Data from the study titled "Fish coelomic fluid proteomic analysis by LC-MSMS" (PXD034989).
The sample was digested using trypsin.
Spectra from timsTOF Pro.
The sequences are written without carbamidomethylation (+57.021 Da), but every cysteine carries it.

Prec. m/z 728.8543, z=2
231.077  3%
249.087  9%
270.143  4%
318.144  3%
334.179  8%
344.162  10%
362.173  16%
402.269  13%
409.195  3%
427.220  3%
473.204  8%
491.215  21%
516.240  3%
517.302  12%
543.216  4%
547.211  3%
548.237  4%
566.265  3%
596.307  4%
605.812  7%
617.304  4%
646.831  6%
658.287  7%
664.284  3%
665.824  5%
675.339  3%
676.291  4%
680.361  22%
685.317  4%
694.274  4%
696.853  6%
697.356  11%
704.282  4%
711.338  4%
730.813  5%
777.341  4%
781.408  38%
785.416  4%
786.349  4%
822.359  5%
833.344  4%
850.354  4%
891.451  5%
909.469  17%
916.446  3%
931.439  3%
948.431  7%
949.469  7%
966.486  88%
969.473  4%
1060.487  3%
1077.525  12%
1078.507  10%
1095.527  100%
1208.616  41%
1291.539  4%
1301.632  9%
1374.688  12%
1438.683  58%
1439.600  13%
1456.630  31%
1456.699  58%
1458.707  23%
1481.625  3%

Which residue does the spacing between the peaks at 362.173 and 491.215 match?
For a gap of 129.042, the match is glutamate (E), with residue mass 129.043.

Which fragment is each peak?
402.27 [y4], 517.30 [y5], 680.36 [y6], 781.41 [y7], 909.47 [y8], 966.49 [y9], 1095.53 [y10], 1208.62 [y11], 249.09 [b2], 362.17 [b3], 491.22 [b4], 548.24 [b5], 676.29 [b6], 777.34 [b7], 891.45 [y8-H2O], 949.47 [y9-NH3], 1077.53 [y10-H2O], 1078.51 [y10-NH3], 646.83 [y12-NH3²⁺], 231.08 [b2-H2O], 344.16 [b3-H2O], 427.22 [b4-CH4SO], 473.20 [b4-H2O], 658.29 [b6-H2O], 334.18 [a3], 696.85 [prec-CH4SO²⁺], 1456.70 [prec]

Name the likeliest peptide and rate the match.
M[Oxidation]TIEGQTYDGVVK (confidence 99%)

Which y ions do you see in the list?
y4, y5, y6, y7, y8, y9, y10 and y11.

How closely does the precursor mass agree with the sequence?
The m/z calculates to 728.8530, so the error is +1.7 ppm.

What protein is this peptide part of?
Inter-alpha-trypsin inhibitor heavy chain H3-like (LOC110528433, A0A8C7NZF6, Oncorhynchus mykiss), residues 81 to 93; the same sequence is also encoded elsewhere (other genes: 4).

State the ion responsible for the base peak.
The peak at m/z 1095.527 belongs to y10, i.e. the last 10 residues (EGQTYDGVVK), charge 1+.